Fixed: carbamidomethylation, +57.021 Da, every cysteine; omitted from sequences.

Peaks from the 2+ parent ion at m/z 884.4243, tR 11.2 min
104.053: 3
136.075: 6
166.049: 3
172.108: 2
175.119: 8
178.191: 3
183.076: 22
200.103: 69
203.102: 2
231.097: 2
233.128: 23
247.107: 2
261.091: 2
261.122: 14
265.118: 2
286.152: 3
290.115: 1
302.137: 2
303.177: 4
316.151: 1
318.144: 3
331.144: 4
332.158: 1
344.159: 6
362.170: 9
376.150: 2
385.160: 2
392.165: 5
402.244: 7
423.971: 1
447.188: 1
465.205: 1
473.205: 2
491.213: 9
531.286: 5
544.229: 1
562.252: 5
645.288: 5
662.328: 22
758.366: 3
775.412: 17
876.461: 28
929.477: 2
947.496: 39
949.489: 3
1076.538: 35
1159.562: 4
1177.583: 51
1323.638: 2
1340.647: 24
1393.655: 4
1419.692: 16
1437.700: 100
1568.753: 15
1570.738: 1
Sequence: AQMPYTEATIMEVQR
Reliability: 99%
Alternatives: none
Elemental formula: C75H122N20O25S2
Monoisotopic mass: 1766.8331 Da
Precursor mass error: +0.5 ppm
Share of listed intensity explained: 92%
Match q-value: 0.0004
Marked peaks: 1437.700: y(12), 200.103: b(2), 1177.583: y(10), 947.496: y(8), 1076.538: y(9), 876.461: y(7), 1340.647: y(11), 233.128: internal PY-CO, 662.328: y(5), 183.076: b(2)-NH3, 775.412: y(6), 1419.692: y(12)-H2O, 1568.753: y(13), 261.122: internal PY, 362.170: internal PYT, 491.213: internal PYTE, 175.119: y(1), 402.244: y(3), 344.159: internal PYT-H2O, 136.075: immonium Y, 531.286: y(4), 562.252: internal PYTEA, 392.165: internal MPY, 331.144: b(3), 303.177: y(2), 104.053: immonium M, 286.152: y(2)-NH3, 231.097: internal TE, 929.477: y(8)-H2O, 265.118: internal YT, 172.108: a(2), 247.107: internal YT-H2O, 261.091: internal ME, 203.102: internal TE-CO

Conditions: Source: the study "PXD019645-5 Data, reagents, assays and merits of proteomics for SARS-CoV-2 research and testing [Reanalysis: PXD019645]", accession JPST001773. Digestion: trypsin. Measurements were performed with Orbitrap Fusion Lumos as the instrument.